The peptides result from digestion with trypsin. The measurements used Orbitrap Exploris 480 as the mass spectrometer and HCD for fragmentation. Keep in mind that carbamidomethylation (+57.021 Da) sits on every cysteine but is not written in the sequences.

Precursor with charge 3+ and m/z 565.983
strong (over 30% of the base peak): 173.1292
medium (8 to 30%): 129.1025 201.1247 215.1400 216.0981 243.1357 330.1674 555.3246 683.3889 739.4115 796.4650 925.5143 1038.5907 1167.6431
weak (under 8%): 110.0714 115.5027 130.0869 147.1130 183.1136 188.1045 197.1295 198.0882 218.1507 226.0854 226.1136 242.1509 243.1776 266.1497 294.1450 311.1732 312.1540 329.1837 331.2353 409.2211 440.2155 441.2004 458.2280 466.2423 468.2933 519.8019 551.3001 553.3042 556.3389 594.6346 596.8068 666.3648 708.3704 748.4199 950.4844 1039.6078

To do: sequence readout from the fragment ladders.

Precursor (3+) at m/z 565.983: neutral mass 1694.927 Da.

y ladder as read from the C-terminus, with water plus a proton (19.018) as the base:
y1 147.1130: +128.0952 = K
y2 218.1507: +71.0377 = A
y3 331.2353: +113.0846 = L/I
y4 468.2933: +137.0580 = H
y5 555.3246: +87.0313 = S
y6 683.3889: +128.0643 = Q
y7 796.4650: +113.0761 = L/I
y8 925.5143: +129.0493 = E
y9 1038.5907: +113.0764 = L/I
y10 1167.6431: +129.0524 = E
From the last y ion to the intact peptide (MH+): 528.29 = an open gap

b ladder as read from the N-terminus, with a proton (1.007) as the base:
b2 201.1247: +200.1174 = a mass that would fit L/I + S, or T + V
b3 329.1837: +128.0590 = Q

Given the precursor mass, the b ion at 329.1837 and the y ion at 1167.6431 break bonds that are 200.11 apart: a mass that would fit L/I + S, or T + V

That gives [200.1174]Q[200.11]ELELQSHLAK; these steps do not settle the rest. L stands for leucine or isoleucine, which have the same mass.

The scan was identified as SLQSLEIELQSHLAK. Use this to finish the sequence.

Gap 200.1174 -> SL (200.116)
Gap 200.11 -> SL (200.116)
Its calculated mass is 1694.920 Da, and the precursor gives 1694.927.

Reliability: firm, 99%
Peak assignments:
- 173.1292: a2
- 925.5143: y8
- 201.1247: b2
- 796.4650: y7
- 243.1357: internal LE
- 1038.5907: y9
- 683.3889: y6
- 129.1025: y1-H2O
- 555.3246: y5
- 330.1674: internal SLE
- 1167.6431: y10
- 739.4115: y13-H2O²⁺
- 215.1400: internal LE-CO
- 216.0981: internal QS
- 218.1507: y2
- 666.3648: y6-NH3
- 188.1045: internal QS-CO
- 183.1136: b2-H2O
- 242.1509: internal LQ
- 311.1732: b3-H2O
- 110.0714: H immonium
- 329.1837: b3
- 331.2353: y3
- 748.4199: y13²⁺
- 468.2933: y4
- 466.2423: internal LQSH
- 198.0882: internal QS-H2O
- 458.2280: internal QSLE
- 130.0869: y1-NH3
- 147.1130: y1
- 312.1540: b3-NH3
- 519.8019: y9²⁺
- 409.2211: internal SHLA